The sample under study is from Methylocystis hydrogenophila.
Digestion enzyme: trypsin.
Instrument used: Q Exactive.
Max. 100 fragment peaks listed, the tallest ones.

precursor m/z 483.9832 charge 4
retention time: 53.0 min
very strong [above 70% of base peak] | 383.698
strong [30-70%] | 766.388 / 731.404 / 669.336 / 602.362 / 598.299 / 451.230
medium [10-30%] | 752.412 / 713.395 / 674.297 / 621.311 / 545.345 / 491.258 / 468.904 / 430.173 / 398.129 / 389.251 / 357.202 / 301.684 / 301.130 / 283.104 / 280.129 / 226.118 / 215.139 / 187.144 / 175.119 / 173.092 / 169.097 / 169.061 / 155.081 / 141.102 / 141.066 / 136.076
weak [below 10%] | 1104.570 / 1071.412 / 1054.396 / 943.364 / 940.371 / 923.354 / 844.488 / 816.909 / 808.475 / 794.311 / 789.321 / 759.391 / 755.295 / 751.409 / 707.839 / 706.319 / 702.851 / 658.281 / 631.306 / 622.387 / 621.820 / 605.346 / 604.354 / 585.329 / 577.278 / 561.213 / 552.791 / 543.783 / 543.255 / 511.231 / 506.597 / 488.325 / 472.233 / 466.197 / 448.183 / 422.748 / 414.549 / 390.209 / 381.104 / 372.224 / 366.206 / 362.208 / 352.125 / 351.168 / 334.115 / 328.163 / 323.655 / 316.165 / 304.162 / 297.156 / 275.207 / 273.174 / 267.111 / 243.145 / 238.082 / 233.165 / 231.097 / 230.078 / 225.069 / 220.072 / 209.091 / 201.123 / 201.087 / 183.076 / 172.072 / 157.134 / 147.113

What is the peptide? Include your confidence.
EGNDLYHEMIEGGVNKK
ID confidence: 99%

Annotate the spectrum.
602.362 = y6, 731.404 = y7, 283.104 = b3-H2O, 169.061 = b2-H2O, 357.202 = y7-H2O 2+, 301.684 = y6 2+, 713.395 = y7-H2O, 389.251 = y3, 398.129 = b4-H2O, 468.904 = y12 3+, 545.345 = y5, 430.173 = int. YHE, 136.076 = imm(Y), 273.174 = y5 2+, 561.213 = int. YHEM, 702.851 = y12 2+, 366.206 = y7 2+, 275.207 = y2, 372.224 = y3-NH3, 488.325 = y4, 147.113 = y1, 414.549 = y11 3+, 511.231 = int. HEMI, 816.909 = y14 2+, 844.488 = y8, 422.748 = y8 2+, 543.255 = int. LYHE, 543.783 = y10-H2O 2+, 506.597 = y13 3+, 328.163 = int. GGVN, 1104.570 = y10, 552.791 = y10 2+, 1071.412 = b9-H2O, 759.391 = y13 2+

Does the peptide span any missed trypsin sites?
Missed after K16; count 1.